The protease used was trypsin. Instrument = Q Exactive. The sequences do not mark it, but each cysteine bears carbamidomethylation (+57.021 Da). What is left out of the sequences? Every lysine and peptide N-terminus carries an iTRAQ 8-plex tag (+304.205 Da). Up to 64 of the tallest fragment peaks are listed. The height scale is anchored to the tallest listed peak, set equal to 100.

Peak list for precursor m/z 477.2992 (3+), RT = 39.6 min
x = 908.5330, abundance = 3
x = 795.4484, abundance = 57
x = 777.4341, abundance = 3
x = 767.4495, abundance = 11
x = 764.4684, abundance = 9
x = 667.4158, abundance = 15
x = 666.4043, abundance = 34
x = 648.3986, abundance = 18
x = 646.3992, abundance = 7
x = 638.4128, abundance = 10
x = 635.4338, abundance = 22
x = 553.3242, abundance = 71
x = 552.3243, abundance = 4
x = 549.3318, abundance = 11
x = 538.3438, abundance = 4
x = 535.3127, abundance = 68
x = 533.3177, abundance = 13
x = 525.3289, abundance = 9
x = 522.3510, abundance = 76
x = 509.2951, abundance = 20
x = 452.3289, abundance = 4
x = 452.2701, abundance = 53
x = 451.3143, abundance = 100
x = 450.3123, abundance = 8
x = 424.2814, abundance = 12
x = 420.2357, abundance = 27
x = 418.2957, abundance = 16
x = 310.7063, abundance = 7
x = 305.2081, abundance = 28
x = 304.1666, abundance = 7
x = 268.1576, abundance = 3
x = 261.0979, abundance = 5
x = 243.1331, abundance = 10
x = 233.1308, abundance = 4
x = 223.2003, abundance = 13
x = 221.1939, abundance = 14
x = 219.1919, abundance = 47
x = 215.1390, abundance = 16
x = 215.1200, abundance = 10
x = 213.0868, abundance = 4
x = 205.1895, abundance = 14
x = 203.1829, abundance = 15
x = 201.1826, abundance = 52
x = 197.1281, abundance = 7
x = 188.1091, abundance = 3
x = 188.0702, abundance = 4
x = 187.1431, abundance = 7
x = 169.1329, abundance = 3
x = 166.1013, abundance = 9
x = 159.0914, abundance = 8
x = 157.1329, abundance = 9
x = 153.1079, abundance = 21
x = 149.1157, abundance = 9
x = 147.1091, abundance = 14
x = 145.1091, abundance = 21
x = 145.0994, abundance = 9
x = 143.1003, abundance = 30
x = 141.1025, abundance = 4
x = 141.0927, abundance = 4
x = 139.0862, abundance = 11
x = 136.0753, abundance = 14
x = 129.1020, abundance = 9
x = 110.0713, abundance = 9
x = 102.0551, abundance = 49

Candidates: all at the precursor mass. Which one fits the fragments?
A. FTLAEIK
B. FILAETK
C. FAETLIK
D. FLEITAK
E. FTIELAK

E: FTIELAK. Matched ions (b and y): 4 for A, 1 for B, 1 for C, 3 for D and 8 for E.

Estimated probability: 0.95
Ions assigned:
mz,ion
102.0551,imm(E)
187.1431,int. TI-CO
197.1281,int. TI-H2O
215.1390,int. TI
243.1331,int. IE
305.2081,cleaved tag
424.2814,a1
451.3143,y1
522.3510,y2
525.3289,a2
535.3127,b2-H2O
553.3242,b2
635.4338,y3
638.4128,a3
648.3986,b3-H2O
666.4043,b3
764.4684,y4
767.4495,a4
777.4341,b4-H2O
795.4484,b4
908.5330,b5